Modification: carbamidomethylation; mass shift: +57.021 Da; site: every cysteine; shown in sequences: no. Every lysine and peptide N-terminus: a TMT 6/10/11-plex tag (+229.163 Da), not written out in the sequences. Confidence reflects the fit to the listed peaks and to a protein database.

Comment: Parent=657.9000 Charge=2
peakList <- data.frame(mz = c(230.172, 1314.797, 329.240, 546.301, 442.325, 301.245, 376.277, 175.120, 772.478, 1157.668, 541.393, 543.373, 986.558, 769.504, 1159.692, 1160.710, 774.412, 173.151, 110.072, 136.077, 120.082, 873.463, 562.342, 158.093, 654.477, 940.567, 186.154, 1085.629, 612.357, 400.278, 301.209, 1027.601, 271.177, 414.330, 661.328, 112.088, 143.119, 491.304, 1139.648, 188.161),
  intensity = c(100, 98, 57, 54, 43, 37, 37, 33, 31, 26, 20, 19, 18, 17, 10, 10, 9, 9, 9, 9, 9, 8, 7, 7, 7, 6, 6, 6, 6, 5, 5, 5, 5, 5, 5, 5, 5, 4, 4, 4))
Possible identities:
1. VLVIDGGGSLR: 0.99
Modified residues: only the fixed ones
Elemental formula: C55[13C]4H104N15[15N]O17
Calculated mass: 1313.7870 Da
Mass error: -1.2 ppm
Backbone bonds with an ion: 8 of 10
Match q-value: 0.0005
From protein: Putative 4-hydroxy-4-methyl-2-oxoglutarate aldolase (H16_A2230, Q0K9J4)
Protein positions: 65-75
Species: Cupriavidus necator
Measured neutral mass: 1313.785 Da
Explained peaks: immonium R-17 = 112.088, y1-17 = 158.093, y1 = 175.120, tag ion = 230.172, y2-17 = 271.177, a1 = 301.245, b1 = 329.240, a2 = 414.330, b2 = 442.325, b3 = 541.393, y6 = 546.301, b4 = 654.477, y7 = 661.328, b5 = 769.504, y8 = 774.412, b8 = 940.567, y10 = 986.558, b9 = 1027.601, precursor = 1314.797

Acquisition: Species sampled: Cupriavidus necator H16. Cleaved with trypsin. Acquired on Q Exactive. Charge deconvolution was applied to those fragments whose charge was readable.